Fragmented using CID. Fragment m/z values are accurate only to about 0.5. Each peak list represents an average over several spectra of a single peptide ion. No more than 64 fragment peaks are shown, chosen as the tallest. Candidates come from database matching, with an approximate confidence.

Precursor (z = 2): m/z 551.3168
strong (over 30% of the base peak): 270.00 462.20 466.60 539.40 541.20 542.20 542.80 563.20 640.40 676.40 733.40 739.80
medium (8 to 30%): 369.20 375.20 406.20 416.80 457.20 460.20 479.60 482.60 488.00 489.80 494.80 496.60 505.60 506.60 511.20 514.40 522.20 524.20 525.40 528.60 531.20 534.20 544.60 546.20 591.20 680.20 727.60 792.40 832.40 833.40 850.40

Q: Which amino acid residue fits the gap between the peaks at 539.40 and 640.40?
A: Taking the difference yields 101.00, in agreement with threonine (T), residue mass 101.05.

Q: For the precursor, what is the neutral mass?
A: With 1.00728 as the proton mass, (m/z − 1.00728) × 2 = 1100.619 Da.

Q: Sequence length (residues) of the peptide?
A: Peptide length = 12 residues.

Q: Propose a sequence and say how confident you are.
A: GIVVGITSNGGK
Confidence in the match: 99%
Lower-ranked matches: -

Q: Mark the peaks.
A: 375.20 (y4), 462.20 (y5), 563.20 (y6), 676.40 (y7), 733.40 (y8), 832.40 (y9), 416.80 (y9^2+), 466.60 (y10^2+), 369.20 (b4), 539.40 (b6), 640.40 (b7), 542.20 (parent-H2O^2+)